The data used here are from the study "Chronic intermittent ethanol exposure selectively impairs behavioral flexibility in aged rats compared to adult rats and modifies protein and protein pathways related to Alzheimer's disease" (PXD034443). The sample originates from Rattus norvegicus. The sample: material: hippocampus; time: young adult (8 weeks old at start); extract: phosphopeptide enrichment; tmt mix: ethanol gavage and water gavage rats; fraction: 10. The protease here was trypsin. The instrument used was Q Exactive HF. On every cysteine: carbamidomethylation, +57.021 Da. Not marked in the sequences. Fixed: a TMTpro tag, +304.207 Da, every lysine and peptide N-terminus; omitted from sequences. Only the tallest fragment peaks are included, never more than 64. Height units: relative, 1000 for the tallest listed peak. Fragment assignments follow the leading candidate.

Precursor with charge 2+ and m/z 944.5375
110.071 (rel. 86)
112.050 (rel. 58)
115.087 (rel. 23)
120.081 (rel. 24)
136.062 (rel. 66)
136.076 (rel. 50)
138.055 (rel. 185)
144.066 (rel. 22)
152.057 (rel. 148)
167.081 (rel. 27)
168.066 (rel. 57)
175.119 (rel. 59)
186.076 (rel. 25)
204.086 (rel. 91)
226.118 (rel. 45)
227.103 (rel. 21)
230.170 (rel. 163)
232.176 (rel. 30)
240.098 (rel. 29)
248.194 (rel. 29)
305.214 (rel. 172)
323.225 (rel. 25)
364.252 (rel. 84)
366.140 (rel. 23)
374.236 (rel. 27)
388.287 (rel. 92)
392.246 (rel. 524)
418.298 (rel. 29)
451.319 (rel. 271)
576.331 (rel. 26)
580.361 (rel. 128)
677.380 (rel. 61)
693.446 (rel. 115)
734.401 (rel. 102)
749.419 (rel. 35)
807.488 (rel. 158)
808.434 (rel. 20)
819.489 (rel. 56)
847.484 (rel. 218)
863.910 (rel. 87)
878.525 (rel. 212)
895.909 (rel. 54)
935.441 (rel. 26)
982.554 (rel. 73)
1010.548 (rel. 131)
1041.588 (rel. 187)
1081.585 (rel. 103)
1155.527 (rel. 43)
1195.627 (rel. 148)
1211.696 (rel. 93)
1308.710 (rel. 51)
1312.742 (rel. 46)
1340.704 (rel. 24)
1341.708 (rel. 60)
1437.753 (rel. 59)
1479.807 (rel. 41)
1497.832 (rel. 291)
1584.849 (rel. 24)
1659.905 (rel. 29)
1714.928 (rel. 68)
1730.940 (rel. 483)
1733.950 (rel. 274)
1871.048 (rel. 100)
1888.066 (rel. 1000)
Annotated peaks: 451.319 -> y1, 580.361 -> y2, 693.446 -> y3, 807.488 -> y4, 878.525 -> y5, 1041.588 -> y6, 1211.696 -> y8, 1312.742 -> y9, 392.246 -> b1, 576.331 -> b3, 677.380 -> b4, 734.401 -> b5, 847.484 -> b6, 1010.548 -> b7, 1081.585 -> b8, 1195.627 -> b9, 1308.710 -> b10, 1437.753 -> b11, 1479.807 -> y11-NH3, 364.252 -> a1, 819.489 -> a6, 982.554 -> a7, 1888.066 -> parent, 136.076 -> immonium Y, 305.214 -> intact tag
Peptide call: SPSTGLYANLEK (99%)
Formula: C72[13C]14H140N16[15N]4O26; Precursor mass error: +0.3 ppm; Matched intensity: 58%; Backbone bonds with an ion: 10 of 11; Taxon: Rattus norvegicus; Residues the ladder does not order: P2-S3